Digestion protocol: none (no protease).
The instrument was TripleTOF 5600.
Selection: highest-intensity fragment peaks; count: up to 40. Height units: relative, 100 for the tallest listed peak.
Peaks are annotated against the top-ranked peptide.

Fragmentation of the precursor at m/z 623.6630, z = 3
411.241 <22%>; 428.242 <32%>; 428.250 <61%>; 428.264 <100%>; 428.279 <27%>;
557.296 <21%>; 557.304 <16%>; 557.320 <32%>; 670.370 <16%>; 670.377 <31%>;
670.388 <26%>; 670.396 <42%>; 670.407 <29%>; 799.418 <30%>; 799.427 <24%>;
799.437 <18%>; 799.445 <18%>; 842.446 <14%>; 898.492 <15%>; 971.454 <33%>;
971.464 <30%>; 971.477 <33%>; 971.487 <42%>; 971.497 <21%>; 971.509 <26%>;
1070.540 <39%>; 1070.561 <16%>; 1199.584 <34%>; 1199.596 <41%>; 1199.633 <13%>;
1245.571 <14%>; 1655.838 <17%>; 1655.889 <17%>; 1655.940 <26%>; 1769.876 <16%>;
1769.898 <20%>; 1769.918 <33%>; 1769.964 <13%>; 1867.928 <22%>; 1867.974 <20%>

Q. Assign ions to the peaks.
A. 428.264 y4, 557.304 y5 +E, 670.388 y6 +I, 799.427 y7 +E, 898.492 y8 +V, 1655.838 y14, 1769.898 y15 +N, 842.446 b7, 971.477 b8 +E, 1070.540 b9 +V, 1199.596 b10 +E, 411.241 y4-17

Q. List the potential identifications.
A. VNEERTLEVEIEPGVR 0.99

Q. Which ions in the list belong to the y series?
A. y4, y5, y6, y7, y8, y14 and y15.